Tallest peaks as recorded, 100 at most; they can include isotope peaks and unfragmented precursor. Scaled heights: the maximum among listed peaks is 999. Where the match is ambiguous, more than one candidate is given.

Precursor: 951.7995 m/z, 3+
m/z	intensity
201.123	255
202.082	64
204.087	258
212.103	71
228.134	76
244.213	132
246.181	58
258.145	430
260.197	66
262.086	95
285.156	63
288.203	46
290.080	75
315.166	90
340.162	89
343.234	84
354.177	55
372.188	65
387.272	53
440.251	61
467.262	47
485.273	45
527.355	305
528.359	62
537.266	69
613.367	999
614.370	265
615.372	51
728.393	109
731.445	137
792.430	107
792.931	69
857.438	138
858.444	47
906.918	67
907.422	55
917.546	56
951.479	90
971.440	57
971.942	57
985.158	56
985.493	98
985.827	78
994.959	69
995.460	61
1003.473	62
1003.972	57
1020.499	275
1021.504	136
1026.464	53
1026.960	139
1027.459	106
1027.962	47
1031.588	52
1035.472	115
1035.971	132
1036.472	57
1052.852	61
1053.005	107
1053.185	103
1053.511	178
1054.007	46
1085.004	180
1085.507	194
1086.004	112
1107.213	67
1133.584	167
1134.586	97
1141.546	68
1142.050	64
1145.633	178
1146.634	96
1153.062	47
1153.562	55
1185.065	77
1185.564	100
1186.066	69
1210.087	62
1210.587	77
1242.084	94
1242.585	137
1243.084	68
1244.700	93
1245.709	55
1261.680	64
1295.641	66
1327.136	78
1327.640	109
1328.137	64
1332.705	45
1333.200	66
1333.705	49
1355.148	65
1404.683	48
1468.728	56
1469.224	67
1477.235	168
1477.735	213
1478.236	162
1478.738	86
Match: SIGLNSLVQESDDSM[Oxidation]KLYEDPEVLR - 99%
Formula: C121H197N31O46S
Calculated mass: 2852.3750 Da
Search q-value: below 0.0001
From protein: Ras guanine nucleotide exchange factor, putative (EHI_143100, C4MAJ3)
Residues: 303-327
Protein's organism: Entamoeba histolytica
Precursor neutral mass: 2852.377 Da
Ion assignments: 201.123 [b2], 202.082 [int(NS)], 228.134 [int(LN)], 258.145 [b3], 285.156 [int(GLN)], 288.203 [y2], 315.166 [int(LNS)], 372.188 [int(GLNS)], 387.272 [y3], 467.262 [b5-H2O], 485.273 [b5], 613.367 [y5], 614.370 [y5 isotope], 615.372 [y5 2nd isotope], 728.393 [y6], 857.438 [y7], 858.444 [y7 isotope], 906.918 [y15^2+], 907.422 [y15^2+ isotope], 971.440 [y16^2+], 971.942 [y16^2+ isotope], 1003.473 [y8-NH3], 1020.499 [y8], 1021.504 [y8 isotope], 1026.464 [y17-H2O^2+], 1026.960 [y17-NH3^2+], 1027.459 [y17-NH3^2+ isotope], 1027.962 [y17-NH3^2+ 2nd isotope], 1035.472 [y17^2+], 1035.971 [y17^2+ isotope], 1036.472 [y17^2+ 2nd isotope], 1053.005 [y18-CH4SO^2+], 1053.511 [y18-CH4SO^2+ isotope], 1054.007 [y18-CH4SO^2+ 2nd isotope], 1085.004 [y18^2+], 1085.507 [y18^2+ isotope], 1086.004 [y18^2+ 2nd isotope], 1133.584 [y9], 1134.586 [y9 isotope], 1141.546 [y19^2+], 1142.050 [y19^2+ isotope], 1153.062 [y20-CH4SO^2+], 1153.562 [y20-CH4SO^2+ isotope], 1185.065 [y20^2+], 1185.564 [y20^2+ isotope], 1186.066 [y20^2+ 2nd isotope], 1210.087 [y21-CH4SO^2+], 1210.587 [y21-CH4SO^2+ isotope], 1242.084 [y21^2+], 1242.585 [y21^2+ isotope], 1243.084 [y21^2+ 2nd isotope], 1261.680 [y10], 1327.136 [y23^2+], 1327.640 [y23^2+ isotope], 1328.137 [y23^2+ 2nd isotope]
Probable second peptide in the scan: GDFPNQVNNSVGFPGILK/2 at m/z 951.99, with 260.197 [y2], 527.355 [y5], 731.445 [y7], 917.546 [y9], 1031.588 [y10], 1145.633 [y11], 1244.700 [y12]

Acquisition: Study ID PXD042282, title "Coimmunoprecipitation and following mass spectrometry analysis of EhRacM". The sample derives from Entamoeba histolytica HM-1:IMSS. Experimental condition: strain: HM-1:IMSS; material: trophozoites; genotype: empty vector (pEhEx-HA mock); treatment: DSP crosslinking; medium: BIS medium; extract: anti-HA co-immunoprecipitation eluate. Enzyme used for proteolysis: trypsin. MS instrument: Orbitrap Fusion Lumos.